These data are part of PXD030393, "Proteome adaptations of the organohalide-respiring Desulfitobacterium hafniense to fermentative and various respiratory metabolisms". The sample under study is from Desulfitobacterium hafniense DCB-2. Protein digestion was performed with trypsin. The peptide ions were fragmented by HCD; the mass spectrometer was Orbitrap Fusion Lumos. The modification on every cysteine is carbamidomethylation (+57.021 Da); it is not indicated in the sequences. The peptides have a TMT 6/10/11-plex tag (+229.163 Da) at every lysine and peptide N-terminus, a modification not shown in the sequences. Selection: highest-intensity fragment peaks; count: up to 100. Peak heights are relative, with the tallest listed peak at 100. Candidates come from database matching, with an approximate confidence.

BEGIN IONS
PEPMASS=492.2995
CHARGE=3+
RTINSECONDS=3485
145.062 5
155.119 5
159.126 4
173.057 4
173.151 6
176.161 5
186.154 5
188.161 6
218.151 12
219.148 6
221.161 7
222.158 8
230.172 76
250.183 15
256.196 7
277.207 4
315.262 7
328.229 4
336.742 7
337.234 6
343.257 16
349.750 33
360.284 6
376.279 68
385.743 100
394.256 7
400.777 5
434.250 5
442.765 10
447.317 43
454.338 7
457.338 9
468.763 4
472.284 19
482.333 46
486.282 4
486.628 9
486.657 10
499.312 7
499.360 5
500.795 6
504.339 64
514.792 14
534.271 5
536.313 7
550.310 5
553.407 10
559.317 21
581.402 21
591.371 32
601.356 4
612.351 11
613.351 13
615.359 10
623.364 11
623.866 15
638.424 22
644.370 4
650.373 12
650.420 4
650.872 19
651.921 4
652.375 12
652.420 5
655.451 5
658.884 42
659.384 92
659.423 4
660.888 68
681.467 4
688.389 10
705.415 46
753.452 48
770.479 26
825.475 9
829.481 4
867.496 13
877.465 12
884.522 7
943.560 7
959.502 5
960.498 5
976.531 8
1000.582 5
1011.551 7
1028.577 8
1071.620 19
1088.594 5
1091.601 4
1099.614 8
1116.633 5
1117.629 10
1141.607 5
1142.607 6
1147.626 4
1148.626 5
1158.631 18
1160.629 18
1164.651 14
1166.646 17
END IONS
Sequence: LRVGDNSGAK (prob. 99%)
Modified residues: only the fixed ones; Elemental formula: C57[13C]8H113N17[15N]2O19; Precursor error: +6.6 ppm; Backbone bonds with an ion: 9 of 9; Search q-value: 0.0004; From protein: Large ribosomal subunit protein uL14 (rplN, B8G1X6); Residues: 8-17; Organism: Desulfitobacterium hafniense; Order taken from the database: none
Peak annotations:
385.743  b5^2+
230.172  intact tag
376.279  y1
504.339  y3
753.452  b5-17
705.415  y5
482.333  b2-17
447.317  y2
591.371  y4
770.479  b5
638.424  b4-17
581.402  b3-17
1071.620  a9
343.257  b1
250.183  b2^2+
514.792  b8^2+
867.496  b6-17
877.465  y7
442.765  b6^2+
688.389  y5-17
486.628  parent-17^3+
1099.614  b9
1028.577  b8
976.531  y8
884.522  b6
315.262  a1
1011.551  b8-17
434.250  b6-17^2+
550.310  b9^2+
960.498  y8-17 isotope
145.062  int(SG)
1000.582  a8
655.451  b4
499.360  b2
959.502  y8-17
486.282  b7^2+
173.057  int(GD)
328.229  b4^2+